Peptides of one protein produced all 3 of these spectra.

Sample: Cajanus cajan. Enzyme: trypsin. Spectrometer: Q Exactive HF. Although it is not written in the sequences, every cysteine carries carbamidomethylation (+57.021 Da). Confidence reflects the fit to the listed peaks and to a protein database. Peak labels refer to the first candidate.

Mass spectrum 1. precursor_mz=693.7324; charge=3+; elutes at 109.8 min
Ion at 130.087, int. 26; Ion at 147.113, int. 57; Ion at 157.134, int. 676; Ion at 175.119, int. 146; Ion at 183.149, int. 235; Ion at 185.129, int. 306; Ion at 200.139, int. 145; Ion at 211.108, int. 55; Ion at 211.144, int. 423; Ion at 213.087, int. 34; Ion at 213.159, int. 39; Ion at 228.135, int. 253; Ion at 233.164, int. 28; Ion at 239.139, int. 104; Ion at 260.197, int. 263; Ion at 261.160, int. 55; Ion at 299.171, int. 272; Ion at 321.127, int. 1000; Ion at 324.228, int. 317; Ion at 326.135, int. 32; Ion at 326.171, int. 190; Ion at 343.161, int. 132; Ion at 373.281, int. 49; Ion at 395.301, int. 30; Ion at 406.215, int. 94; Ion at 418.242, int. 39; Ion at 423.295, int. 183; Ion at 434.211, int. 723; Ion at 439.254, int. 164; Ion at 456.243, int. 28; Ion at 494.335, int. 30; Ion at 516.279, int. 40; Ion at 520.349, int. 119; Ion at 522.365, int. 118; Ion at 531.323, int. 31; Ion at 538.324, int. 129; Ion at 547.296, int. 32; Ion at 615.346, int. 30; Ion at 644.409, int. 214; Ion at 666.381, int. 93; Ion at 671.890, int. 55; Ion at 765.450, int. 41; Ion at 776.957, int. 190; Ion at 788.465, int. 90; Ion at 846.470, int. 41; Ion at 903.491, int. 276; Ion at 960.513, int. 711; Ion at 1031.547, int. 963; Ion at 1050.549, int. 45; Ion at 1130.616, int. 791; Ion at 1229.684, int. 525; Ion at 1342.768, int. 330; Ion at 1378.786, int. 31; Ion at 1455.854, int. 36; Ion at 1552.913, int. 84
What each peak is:
* 1031.547 = y10
* 1130.616 = y11
* 960.513 = y9
* 157.134 = a2
* 1229.684 = y12
* 211.144 = int PI
* 1342.768 = y13
* 324.228 = int PIL
* 185.129 = b2
* 903.491 = y8
* 299.171 = b3
* 228.135 = int IN
* 183.149 = int PI-CO
* 644.409 = y5
* 326.171 = int LDP
* 776.957 = y15²⁺
* 423.295 = int PILV
* 439.254 = int LDPI
* 175.119 = y1
* 200.139 = int IN-CO
* 343.161 = int NLD
* 522.365 = int PILVV
* 1552.913 = y15
* 671.890 = y13²⁺
* 846.470 = y7
* 516.279 = y10²⁺
* 213.159 = int LV
* 418.242 = y3
* 1455.854 = y14
* 213.087 = int DP
* 531.323 = y4
* 615.346 = y12²⁺
* 456.243 = int INLD
Likeliest peptide: AINLDPILVVAGGSDLLKDR (99%)

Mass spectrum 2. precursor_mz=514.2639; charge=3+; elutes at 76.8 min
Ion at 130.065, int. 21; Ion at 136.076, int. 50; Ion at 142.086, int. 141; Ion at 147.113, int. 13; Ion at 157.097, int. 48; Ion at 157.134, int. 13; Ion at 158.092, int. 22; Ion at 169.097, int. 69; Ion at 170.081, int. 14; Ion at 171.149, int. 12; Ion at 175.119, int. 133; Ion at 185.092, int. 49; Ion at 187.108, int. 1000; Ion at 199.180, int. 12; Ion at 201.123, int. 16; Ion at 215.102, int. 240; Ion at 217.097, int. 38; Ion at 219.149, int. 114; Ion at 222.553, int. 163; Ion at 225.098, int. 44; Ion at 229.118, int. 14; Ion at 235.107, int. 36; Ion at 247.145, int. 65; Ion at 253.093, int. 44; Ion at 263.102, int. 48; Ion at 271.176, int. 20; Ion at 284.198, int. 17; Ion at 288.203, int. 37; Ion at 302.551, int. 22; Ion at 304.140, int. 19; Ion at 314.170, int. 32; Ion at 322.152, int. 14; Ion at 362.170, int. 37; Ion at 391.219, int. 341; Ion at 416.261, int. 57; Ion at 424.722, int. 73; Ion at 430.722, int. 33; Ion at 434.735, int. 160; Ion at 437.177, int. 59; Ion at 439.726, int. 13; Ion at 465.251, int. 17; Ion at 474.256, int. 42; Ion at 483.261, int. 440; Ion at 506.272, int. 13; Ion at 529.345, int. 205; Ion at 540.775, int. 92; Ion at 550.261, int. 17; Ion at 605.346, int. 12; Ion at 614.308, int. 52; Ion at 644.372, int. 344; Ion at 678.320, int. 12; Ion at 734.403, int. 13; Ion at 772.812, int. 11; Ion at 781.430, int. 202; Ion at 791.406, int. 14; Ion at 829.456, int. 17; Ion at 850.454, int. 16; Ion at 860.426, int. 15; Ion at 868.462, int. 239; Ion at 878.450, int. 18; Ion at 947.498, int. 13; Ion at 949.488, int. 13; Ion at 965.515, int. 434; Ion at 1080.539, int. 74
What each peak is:
* 187.108 = a2
* 483.261 = y8²⁺
* 965.515 = y8
* 644.372 = y5
* 391.219 = y6²⁺
* 215.102 = b2
* 868.462 = y7
* 529.345 = y4
* 781.430 = y6
* 434.735 = y7²⁺
* 175.119 = y1
* 219.149 = int VF-CO
* 540.775 = y9²⁺
* 1080.539 = y9
* 247.145 = int VF
* 437.177 = int DPSH
* 416.261 = y3
* 614.308 = y10²⁺
* 185.092 = int PS
* 157.097 = int PS-CO
* 263.102 = int FD
* 225.098 = int SH
* 253.093 = int HD
* 474.256 = y8-H2O²⁺
* 288.203 = y2
* 362.170 = int VFD
* 235.107 = int FD-CO
* 314.170 = b3
* 158.092 = y1-NH3
* 271.176 = y2-NH3
* 304.140 = int PSH-H2O
* 550.261 = int PSHDL
* 850.454 = y7-H2O
* 201.123 = int DL-CO
* 229.118 = int DL
* 322.152 = int PSH
* 947.498 = y8-H2O
* 678.320 = int PSHDLQ
Likeliest peptide: DVVFDPSHDLQLR (99%)

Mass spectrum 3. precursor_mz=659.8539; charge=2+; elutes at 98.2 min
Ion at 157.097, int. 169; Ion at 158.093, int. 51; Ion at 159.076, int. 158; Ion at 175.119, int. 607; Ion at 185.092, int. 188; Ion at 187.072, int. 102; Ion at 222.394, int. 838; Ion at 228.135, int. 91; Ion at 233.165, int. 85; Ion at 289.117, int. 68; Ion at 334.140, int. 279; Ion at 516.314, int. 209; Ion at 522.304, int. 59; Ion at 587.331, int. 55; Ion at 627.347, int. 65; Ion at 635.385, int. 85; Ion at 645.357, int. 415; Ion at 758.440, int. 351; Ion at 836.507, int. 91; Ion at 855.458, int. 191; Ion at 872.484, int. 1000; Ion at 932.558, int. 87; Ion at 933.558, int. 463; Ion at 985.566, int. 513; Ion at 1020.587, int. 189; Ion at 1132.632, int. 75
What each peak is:
* 872.484 = y7
* 175.119 = y1
* 985.566 = y8
* 645.357 = y5
* 758.440 = y6
* 334.140 = b3
* 516.314 = y4
* 855.458 = y7-NH3
* 159.076 = a2
* 187.072 = b2
* 228.135 = int LN
* 1132.632 = y9
* 627.347 = y5-H2O
* 158.093 = y1-NH3
Likeliest peptide: DAFLNLELIDR (99%)

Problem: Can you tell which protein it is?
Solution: Gibberellin receptor GID1L3 (KK1_038974, A0A151RB44).

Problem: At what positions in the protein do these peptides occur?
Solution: DVVFDPSHDLQLR (50-62), DAFLNLELIDR (215-225), AINLDPILVVAGGSDLLKDR (254-273).

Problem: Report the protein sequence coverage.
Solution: covered=44; length=328 residues; coverage=13%